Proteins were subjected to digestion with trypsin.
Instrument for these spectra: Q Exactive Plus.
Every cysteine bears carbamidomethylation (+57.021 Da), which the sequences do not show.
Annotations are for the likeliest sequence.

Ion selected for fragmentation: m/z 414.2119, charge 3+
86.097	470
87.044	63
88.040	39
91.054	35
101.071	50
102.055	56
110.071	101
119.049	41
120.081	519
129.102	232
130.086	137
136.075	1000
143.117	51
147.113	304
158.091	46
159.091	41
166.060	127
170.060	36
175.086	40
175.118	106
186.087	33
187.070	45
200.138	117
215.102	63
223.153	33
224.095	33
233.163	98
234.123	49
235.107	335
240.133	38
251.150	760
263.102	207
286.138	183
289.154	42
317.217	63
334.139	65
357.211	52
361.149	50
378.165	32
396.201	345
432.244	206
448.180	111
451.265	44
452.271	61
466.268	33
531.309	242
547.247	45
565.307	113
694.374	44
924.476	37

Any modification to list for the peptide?
No, none.

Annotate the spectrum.
a1: 88.04
imm F: 120.08
y1-18: 129.10
y1-17: 130.09
imm Y: 136.08
y1: 147.11
internal AN-28: 158.09
internal AN: 186.09
internal DA: 187.07
internal VD: 215.10
a2: 235.11
b2: 263.10
internal VDA: 286.14
y3: 317.22
b3: 334.14
internal YVD: 378.17
y4: 432.24
b4: 448.18
y5: 531.31
b5: 547.25
y6: 694.37

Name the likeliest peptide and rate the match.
{"DFANVYVDAVK": "confident"}